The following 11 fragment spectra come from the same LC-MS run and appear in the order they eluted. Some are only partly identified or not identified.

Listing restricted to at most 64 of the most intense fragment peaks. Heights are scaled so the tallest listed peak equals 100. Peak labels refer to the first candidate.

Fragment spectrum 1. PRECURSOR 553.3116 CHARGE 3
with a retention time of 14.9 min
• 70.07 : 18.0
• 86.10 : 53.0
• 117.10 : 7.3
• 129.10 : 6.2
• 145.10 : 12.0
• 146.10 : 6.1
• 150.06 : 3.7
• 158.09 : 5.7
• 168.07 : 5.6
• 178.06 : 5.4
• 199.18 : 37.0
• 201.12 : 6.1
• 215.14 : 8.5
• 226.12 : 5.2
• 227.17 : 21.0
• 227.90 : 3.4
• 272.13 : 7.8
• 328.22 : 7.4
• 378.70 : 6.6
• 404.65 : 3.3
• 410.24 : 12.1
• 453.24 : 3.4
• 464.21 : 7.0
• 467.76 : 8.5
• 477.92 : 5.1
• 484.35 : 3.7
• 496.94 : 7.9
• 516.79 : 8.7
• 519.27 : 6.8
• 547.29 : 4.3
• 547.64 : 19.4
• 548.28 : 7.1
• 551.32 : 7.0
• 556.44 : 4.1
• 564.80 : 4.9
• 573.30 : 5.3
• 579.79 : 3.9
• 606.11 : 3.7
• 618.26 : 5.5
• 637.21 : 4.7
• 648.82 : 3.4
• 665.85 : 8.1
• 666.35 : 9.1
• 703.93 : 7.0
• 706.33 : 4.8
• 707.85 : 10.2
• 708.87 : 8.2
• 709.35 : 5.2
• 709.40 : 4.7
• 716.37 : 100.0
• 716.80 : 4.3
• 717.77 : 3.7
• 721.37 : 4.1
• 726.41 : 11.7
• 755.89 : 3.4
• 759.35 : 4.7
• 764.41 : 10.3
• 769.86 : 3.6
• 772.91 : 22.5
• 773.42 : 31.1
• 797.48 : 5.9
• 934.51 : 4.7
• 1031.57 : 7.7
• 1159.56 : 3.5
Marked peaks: 726.41 is y6, 934.51 is y8 +HA, 467.76 is y8 2+, 1031.57 is y9 +P, 573.30 is y10 2+ +N, 665.85 is y12 2+ +AN, 716.37 is y13 2+ +T, 477.92 is y13 3+, 772.91 is y14 2+ +L, 227.17 is b2 +IL, 328.22 is b3 +T, 158.09 is y1-NH3, 709.40 is y6-NH3, 564.80 is y10-NH3 2+, 707.85 is y13-NH3 2+, 764.41 is y14-NH3 2+, 199.18 is a2, 547.29 is precursor-H2O 3+, 547.64 is precursor-NH3 3+, 215.14 is int LT, 70.07 is immonium P, 86.10 is immonium L/I
First choice: ILTANNPHAPQNIVR
Conf.: strong, 90%
Alternative assignments: -

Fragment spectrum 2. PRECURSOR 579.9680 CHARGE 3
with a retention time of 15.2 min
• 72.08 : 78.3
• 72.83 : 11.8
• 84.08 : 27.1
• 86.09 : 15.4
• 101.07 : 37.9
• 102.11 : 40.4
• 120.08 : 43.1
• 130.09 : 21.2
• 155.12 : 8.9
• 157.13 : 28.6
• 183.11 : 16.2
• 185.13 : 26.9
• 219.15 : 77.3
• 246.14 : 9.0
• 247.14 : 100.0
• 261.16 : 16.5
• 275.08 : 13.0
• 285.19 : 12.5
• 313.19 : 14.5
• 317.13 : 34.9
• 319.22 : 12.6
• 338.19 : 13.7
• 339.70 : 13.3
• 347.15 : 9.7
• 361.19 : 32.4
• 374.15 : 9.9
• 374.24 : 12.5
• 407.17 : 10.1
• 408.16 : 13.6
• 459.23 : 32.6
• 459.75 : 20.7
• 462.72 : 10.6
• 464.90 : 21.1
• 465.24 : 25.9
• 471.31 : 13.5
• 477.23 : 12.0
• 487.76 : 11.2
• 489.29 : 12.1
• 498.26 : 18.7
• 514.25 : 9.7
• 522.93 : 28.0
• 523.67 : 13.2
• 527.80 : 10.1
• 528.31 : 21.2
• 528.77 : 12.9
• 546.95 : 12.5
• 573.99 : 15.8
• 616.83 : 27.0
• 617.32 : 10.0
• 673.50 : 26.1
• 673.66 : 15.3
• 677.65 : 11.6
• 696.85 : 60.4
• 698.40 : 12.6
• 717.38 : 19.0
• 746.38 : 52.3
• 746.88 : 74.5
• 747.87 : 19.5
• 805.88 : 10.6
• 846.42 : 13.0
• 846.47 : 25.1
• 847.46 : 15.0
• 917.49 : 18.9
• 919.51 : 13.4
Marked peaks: 459.75 is y8 2+, 616.83 is y12 2+, 696.85 is y13 2+ +C(+57.02), 746.38 is y14 2+ +V, 546.95 is y15 3+ +F, 247.14 is b2 +VF, 219.15 is a2, 317.13 is int VC(+57.02)G, 407.17 is int FVC(+57.02), 72.08 is immonium V, 84.08 is immonium K-NH3, 101.07 is immonium Q, 120.08 is immonium F, 746.88 is y14 2+ isotope
First choice: VFVC(+57.02)GGVTTATDVQKR
Conf.: strong, 90%
Alternative assignments: -

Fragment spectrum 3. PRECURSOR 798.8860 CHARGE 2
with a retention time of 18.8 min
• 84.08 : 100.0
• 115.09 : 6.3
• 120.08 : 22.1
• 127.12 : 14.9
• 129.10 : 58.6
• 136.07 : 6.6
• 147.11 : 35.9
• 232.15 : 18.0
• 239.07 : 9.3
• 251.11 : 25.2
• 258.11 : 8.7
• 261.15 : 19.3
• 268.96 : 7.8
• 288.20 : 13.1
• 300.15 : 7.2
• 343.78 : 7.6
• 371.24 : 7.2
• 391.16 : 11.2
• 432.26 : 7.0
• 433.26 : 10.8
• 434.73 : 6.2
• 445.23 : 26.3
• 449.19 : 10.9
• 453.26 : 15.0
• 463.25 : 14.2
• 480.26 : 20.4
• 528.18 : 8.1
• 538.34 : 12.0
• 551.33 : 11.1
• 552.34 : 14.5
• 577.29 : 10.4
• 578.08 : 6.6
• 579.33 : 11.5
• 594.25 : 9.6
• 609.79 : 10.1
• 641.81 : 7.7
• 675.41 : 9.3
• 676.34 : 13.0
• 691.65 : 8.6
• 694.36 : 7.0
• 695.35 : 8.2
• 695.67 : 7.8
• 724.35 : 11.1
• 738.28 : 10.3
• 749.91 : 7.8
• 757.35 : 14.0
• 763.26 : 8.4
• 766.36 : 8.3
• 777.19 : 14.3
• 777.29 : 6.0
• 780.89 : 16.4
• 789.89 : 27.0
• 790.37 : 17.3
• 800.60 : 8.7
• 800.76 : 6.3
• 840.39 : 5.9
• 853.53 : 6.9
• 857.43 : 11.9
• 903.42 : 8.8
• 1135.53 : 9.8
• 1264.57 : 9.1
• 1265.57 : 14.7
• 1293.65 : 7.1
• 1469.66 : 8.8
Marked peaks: 147.11 is y1 +K, 261.15 is y2 +N, 463.25 is y4 +TT, 577.29 is y5 +N, 903.42 is y7 +YY, 1264.57 is y10 +FVD, 480.26 is b4, 579.33 is b5 +V, 694.36 is b6 +D, 857.43 is b7 +Y, 129.10 is y1-H2O, 676.34 is b6-H2O, 840.39 is b7-NH3, 789.89 is precursor-H2O 2+, 790.37 is precursor-NH3 2+, 84.08 is immonium K-NH3, 120.08 is immonium F
First choice: KGFFVDYYNTTNK
Conf.: very strong, 99%
Alternative assignments: -

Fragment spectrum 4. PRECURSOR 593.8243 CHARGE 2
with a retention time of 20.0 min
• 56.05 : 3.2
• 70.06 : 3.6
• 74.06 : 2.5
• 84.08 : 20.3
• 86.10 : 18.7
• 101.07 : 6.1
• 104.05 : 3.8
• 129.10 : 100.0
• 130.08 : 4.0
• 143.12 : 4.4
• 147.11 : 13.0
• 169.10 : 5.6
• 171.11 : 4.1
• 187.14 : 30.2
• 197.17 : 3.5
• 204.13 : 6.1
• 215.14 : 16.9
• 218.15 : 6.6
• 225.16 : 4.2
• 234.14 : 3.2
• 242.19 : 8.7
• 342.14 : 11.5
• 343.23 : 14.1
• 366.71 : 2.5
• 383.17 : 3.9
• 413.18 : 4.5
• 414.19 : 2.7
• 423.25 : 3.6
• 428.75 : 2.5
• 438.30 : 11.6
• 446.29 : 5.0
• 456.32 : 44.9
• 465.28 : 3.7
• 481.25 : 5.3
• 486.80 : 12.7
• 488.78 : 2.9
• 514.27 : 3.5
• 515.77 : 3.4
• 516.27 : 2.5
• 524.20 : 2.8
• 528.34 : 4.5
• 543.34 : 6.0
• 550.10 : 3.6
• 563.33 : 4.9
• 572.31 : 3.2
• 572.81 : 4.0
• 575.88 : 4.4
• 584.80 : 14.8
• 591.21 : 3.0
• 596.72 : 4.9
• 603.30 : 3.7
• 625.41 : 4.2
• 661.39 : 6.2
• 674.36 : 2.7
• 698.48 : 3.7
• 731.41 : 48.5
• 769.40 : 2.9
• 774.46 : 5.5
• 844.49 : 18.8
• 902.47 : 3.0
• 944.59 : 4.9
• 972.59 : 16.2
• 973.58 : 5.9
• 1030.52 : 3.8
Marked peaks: 147.11 is y1 +K, 204.13 is y2 +G, 661.39 is y6, 774.46 is y7 +L, 423.25 is y8 2+ +A, 488.78 is y9 2+ +M, 342.14 is b3 +(-17.03)-QVM, 413.18 is b4 +A, 769.40 is b7 +LKD, 129.10 is y1-H2O, 130.08 is y1-NH3, 516.27 is y5-NH3, 84.08 is immonium K-NH3, 86.10 is immonium L/I, 101.07 is immonium Q, 104.05 is immonium M
First choice: (-17.03)-QVMALKDTIGK
Conf.: strong, 90%
Alternative assignments: -

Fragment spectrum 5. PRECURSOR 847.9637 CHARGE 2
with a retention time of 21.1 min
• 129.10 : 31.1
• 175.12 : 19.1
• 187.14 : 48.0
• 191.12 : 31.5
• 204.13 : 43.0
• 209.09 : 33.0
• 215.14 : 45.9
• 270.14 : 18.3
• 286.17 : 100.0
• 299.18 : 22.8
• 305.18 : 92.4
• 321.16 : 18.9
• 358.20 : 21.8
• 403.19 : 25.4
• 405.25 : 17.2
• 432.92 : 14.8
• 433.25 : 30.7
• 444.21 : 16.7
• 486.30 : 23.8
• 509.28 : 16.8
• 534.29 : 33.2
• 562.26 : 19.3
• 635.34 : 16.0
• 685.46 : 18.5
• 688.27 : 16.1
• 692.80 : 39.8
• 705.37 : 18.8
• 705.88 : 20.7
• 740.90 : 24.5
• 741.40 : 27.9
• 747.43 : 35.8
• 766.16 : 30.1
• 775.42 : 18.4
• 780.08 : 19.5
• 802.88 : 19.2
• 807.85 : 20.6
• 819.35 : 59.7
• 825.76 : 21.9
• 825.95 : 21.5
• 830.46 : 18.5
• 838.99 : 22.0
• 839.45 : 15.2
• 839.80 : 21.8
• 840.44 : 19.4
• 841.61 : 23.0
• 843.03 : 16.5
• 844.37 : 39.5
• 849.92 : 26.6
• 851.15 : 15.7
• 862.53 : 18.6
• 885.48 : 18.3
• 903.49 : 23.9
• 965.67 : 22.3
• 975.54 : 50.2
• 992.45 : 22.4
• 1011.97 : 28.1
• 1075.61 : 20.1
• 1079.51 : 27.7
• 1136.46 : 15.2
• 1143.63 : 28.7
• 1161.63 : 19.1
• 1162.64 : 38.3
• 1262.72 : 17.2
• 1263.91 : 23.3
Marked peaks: 204.13 is y2 +GK, 305.18 is y3 +T, 747.43 is y7, 975.54 is y9 +DL, 1161.63 is y11 +SV, 705.37 is y13 2+ +FT, 740.90 is y14 2+ +A, 215.14 is b2 +TL, 286.17 is b3 +A, 534.29 is b5 +FT, 129.10 is y1-H2O, 1143.63 is y11-H2O, 187.14 is a2, 839.45 is precursor-NH3 2+, 705.88 is y13 2+ isotope
First choice: TLAFTSVDLTNKVTGK
Conf.: very strong, 99%
Alternative assignments: -

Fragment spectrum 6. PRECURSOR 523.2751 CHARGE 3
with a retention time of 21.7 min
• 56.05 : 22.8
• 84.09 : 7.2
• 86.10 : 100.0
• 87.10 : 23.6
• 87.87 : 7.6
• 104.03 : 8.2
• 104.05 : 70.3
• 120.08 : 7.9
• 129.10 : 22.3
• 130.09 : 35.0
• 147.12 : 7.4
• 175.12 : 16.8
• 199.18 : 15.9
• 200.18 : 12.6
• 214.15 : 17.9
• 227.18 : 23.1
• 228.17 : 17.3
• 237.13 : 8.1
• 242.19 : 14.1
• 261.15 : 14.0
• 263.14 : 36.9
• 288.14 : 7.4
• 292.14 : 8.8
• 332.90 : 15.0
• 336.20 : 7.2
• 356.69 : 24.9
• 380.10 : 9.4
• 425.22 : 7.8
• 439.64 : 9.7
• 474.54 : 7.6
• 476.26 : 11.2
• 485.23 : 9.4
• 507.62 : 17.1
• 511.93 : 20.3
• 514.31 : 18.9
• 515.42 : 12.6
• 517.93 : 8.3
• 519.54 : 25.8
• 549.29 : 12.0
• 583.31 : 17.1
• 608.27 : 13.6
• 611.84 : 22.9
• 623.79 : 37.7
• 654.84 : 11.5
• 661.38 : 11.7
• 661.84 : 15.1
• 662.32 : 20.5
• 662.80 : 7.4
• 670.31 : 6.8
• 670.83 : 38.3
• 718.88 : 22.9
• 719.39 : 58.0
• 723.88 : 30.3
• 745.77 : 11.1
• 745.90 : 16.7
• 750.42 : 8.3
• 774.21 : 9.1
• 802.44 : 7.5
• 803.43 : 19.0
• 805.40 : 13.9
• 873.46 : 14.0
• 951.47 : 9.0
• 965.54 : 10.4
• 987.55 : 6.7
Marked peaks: 873.46 is y7, 611.84 is y10 2+ +VHL, 661.38 is y11 2+ +V, 718.88 is y12 2+ +D, 130.09 is y1-NH3, 242.19 is y2-H2O, 805.40 is b7-H2O, 336.20 is int VVH, 86.10 is immonium L/I, 104.05 is immonium M, 87.10 is immonium L/I isotope
First choice: MDVVHLQEQLDLK
Conf.: strong, 90%
Alternative assignments: -

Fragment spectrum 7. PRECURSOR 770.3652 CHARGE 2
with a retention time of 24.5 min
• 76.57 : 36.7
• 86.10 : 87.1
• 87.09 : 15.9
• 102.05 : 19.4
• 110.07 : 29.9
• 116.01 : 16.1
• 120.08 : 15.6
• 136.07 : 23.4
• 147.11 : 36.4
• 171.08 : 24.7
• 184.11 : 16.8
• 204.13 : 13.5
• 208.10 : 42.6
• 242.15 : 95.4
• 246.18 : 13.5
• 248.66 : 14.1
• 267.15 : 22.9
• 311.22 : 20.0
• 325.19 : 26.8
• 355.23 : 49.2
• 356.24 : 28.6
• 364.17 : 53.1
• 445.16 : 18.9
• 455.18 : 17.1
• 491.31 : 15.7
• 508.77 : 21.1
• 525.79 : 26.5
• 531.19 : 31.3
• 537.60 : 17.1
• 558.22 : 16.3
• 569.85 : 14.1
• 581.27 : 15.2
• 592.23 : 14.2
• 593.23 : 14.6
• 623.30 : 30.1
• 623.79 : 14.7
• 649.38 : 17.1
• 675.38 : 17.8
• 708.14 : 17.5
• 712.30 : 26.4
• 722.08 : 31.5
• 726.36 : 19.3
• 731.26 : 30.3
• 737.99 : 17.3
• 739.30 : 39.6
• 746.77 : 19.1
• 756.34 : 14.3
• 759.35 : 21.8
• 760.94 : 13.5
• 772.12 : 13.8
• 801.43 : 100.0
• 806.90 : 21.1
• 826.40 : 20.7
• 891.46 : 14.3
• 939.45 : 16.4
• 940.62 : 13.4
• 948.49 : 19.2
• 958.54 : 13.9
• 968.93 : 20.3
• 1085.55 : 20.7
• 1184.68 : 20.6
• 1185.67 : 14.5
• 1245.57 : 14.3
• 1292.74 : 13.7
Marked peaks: 147.11 is y1 +K, 204.13 is y2 +G, 364.17 is y3 +C(+57.02), 801.43 is y7, 948.49 is y8 +F, 1085.55 is y9 +H, 1245.57 is y10 +C(+57.02), 623.30 is y10 2+, 455.18 is b3 +FFC(+57.02), 592.23 is b4 +H, 739.30 is b5 +F, 267.15 is a2, 325.19 is int PNL, 86.10 is immonium L/I, 110.07 is immonium H, 120.08 is immonium F
First choice: FFC(+57.02)HFPNLLC(+57.02)GK
Conf.: very strong, 99%
Alternative assignments: -

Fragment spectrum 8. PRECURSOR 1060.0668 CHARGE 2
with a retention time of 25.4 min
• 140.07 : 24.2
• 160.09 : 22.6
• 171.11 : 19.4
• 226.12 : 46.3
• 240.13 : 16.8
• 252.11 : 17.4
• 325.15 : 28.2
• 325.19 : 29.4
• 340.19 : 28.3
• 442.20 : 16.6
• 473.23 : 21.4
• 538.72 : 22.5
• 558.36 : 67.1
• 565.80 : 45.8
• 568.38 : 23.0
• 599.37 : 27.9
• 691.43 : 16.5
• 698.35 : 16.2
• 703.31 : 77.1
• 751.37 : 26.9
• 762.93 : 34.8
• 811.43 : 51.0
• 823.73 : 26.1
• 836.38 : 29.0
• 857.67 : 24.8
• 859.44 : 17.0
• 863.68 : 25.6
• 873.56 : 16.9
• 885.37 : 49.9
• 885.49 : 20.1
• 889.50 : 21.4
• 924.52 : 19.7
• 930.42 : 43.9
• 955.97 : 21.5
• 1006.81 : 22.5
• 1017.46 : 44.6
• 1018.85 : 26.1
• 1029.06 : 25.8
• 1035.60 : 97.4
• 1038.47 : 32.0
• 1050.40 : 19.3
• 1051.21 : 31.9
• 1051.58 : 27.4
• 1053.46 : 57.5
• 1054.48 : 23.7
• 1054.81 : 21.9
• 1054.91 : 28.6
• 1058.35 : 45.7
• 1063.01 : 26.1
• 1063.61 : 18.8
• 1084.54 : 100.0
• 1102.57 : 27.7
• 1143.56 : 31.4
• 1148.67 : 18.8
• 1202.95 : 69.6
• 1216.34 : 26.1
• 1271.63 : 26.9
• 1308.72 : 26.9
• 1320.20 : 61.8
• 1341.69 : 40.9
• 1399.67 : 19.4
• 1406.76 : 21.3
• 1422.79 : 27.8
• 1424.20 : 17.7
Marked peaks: 599.37 is y5, 1035.60 is y9, 1148.67 is y10 +I, 1308.72 is y11 +C(+57.02), 226.12 is b2 +PQ, 442.20 is b4 +TD, 698.35 is b6 +KQ, 811.43 is b7 +I, 1084.54 is b9 +C(+57.02)I, 1051.58 is precursor-NH3 2+, 340.19 is int PEL, 473.23 is int QTDK
First choice: PQTDKQIC(+57.02)IPPELPELLK
Conf.: strong, 90%
Alternative assignments: -

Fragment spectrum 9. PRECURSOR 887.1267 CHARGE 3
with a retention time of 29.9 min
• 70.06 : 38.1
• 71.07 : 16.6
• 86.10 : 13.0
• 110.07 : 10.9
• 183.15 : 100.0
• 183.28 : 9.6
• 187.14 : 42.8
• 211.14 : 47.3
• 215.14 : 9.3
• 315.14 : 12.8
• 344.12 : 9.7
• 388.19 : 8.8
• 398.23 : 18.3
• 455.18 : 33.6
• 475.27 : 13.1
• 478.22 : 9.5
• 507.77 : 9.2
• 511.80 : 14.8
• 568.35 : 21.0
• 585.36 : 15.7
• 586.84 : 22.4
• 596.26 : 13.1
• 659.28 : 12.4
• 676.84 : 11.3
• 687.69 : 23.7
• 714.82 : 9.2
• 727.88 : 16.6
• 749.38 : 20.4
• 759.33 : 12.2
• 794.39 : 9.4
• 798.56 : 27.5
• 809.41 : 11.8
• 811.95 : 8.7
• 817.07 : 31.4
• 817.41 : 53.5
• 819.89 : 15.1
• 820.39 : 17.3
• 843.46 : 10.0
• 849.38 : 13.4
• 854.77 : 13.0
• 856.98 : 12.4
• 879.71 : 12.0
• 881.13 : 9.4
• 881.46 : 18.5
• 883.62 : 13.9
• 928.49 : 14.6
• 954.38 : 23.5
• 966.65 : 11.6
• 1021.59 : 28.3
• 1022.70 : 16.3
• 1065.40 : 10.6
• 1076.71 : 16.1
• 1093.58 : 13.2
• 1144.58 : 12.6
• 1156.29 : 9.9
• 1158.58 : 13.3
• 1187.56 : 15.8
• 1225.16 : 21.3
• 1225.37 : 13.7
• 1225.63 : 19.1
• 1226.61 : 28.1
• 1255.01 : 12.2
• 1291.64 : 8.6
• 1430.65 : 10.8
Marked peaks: 187.14 is y3 2+ +ILK, 585.36 is y5 +PD, 1021.59 is y9, 817.07 is y21 3+, 854.77 is y22 3+ +L, 211.14 is b2 +PL, 819.89 is b14 2+, 811.95 is y14-H2O 2+, 183.15 is a2, 881.13 is precursor-H2O 3+, 881.46 is precursor-NH3 3+, 70.06 is immonium P, 86.10 is immonium L/I, 110.07 is immonium H, 817.41 is y21 3+ isotope, 820.39 is b14 2+ isotope
First choice: PLPDSMFC(+57.02)AQQIHIPPELPDILK
Conf.: weak, 60%
Alternative assignments: -

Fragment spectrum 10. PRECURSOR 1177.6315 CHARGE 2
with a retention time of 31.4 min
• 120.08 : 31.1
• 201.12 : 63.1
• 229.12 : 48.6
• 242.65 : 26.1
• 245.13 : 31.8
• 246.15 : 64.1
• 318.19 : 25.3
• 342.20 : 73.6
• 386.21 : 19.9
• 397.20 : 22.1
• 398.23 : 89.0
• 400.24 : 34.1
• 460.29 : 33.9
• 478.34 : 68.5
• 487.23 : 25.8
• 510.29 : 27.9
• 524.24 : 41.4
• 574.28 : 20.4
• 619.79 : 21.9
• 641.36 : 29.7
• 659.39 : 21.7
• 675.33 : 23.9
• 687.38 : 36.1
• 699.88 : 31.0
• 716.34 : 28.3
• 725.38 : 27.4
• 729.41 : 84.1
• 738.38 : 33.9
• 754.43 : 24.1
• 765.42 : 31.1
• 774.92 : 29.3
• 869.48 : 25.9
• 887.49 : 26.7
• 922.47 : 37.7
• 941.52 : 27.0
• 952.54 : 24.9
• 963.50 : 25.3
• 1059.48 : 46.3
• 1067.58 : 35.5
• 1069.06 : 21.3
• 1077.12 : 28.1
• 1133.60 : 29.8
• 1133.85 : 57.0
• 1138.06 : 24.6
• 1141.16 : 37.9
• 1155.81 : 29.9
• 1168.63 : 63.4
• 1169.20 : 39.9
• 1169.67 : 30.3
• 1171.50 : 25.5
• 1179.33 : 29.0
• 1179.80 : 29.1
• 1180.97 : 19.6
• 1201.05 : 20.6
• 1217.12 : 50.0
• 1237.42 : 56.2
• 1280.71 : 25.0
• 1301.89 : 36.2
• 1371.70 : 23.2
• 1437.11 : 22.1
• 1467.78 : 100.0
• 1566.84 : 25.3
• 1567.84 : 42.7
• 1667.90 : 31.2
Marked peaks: 246.15 is y2 +AR, 460.29 is y4 +TI, 952.54 is y8, 1067.58 is y9 +D, 1168.63 is y10 +T, 641.36 is y11 2+ +L, 1467.78 is y13 +GE, 1566.84 is y14 +V, 1667.90 is y15 +T, 941.52 is y17 2+ +TL, 229.12 is b2 +DI, 342.20 is b3 +L, 687.38 is b6 +MTL, 887.49 is b8 +TV, 725.38 is y13-H2O 2+, 774.92 is y14-H2O 2+, 869.48 is b8-H2O, 201.12 is a2, 1567.84 is y14 isotope
First choice: DILMTLTVGELTDHELITIAR
Conf.: very strong, 99%
Alternative assignments: -

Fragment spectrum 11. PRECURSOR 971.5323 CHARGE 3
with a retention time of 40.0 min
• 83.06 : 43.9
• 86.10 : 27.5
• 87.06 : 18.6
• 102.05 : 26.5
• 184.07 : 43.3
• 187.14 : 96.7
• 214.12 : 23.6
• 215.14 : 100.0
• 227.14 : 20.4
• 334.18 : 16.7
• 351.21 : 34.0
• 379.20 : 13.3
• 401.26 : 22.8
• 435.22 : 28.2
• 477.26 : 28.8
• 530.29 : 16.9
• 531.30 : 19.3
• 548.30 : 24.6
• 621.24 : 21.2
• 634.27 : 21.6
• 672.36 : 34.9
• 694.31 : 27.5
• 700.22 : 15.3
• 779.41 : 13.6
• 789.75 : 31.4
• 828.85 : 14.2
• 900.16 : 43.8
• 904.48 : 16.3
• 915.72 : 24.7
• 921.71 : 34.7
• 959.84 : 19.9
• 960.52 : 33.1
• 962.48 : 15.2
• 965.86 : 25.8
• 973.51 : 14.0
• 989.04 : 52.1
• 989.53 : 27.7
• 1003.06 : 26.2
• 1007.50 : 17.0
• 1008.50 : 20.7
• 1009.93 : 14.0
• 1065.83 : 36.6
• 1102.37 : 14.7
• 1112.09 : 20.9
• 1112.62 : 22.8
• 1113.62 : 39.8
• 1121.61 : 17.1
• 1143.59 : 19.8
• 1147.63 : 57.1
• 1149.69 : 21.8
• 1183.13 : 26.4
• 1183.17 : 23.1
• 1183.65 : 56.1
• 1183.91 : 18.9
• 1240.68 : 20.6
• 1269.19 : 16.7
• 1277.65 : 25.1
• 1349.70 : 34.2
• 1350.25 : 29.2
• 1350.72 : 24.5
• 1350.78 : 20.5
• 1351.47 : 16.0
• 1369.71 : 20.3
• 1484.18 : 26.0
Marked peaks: 694.31 is y5, 1007.50 is y8 +VTL, 960.52 is y15 2+, 989.04 is y16 2+ +G, 1112.09 is y18 2+ +FV, 1147.63 is y19 2+ +A, 1183.13 is y20 2+ +A, 1349.70 is y23 2+ +YGI, 215.14 is b2 +TI, 435.22 is b4 +YG, 548.30 is b5 +I, 1003.06 is b18 2+, 1183.65 is b21 2+ +TLF, 1369.71 is b24 2+ +ENE, 530.29 is b5-H2O, 672.36 is b7-H2O, 187.14 is a2, 965.86 is precursor-NH3 3+, 86.10 is immonium L/I, 102.05 is immonium E, 1008.50 is y8 isotope
First choice: TIYGIAAFVGILHWIHLVTLFENER
Conf.: strong, 90%
Alternative assignments: -

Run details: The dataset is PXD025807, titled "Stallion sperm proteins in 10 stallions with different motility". The sample derives from Equus caballus. The sample: material: spermatozoa; method: reversed-phase UHPLC, positive ESI, Q-TOF, auto MS/MS, label-free. Proteins were proteolysed with trypsin. Spectra were acquired by CID fragmentation.